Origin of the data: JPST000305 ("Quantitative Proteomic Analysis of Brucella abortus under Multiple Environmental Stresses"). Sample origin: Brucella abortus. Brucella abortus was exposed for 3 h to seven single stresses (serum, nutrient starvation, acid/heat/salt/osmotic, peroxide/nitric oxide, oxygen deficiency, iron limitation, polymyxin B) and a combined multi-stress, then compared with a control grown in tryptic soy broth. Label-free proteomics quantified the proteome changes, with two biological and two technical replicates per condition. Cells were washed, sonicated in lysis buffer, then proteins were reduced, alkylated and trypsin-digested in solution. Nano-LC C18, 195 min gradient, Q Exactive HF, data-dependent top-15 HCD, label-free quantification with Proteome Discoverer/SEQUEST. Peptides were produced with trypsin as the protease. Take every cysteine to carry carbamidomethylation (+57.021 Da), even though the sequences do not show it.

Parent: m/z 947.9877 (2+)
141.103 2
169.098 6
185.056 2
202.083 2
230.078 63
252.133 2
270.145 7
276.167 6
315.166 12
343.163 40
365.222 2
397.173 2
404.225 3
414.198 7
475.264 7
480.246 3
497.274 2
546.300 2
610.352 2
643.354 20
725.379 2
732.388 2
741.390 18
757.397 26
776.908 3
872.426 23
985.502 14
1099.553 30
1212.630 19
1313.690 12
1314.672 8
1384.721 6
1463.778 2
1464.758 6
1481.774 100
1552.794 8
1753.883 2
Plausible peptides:
1. DNIAPATLNLDNPAAQTR (prob. 0.99)
Bonds covered: 15 of 17
From protein: 3-oxoacyl-[acyl-carrier-protein] synthase 2 (fabF, Q57EQ6)
Protein positions: 366-383
Species: Brucella abortus
Neutral mass: 1893.961 Da
Ions assigned: 276.17 y2; 404.23 y3; 475.26 y4; 546.30 y5; 643.35 y6; 757.40 y7; 872.43 y8; 985.50 y9; 1099.55 y10; 1212.63 y11; 1313.69 y12; 1384.72 y13; 1481.77 y14; 741.39 y14^2; 776.91 y15^2; 230.08 b2; 343.16 b3; 414.20 b4; 1464.76 y14-NH3; 732.39 y14-H2O^2; 397.17 b4-NH3; 202.08 a2; 315.17 a3; 141.10 int AP-CO; 169.10 int AP; 252.13 int PAT-H2O; 270.15 int PAT; 497.27 int PATLN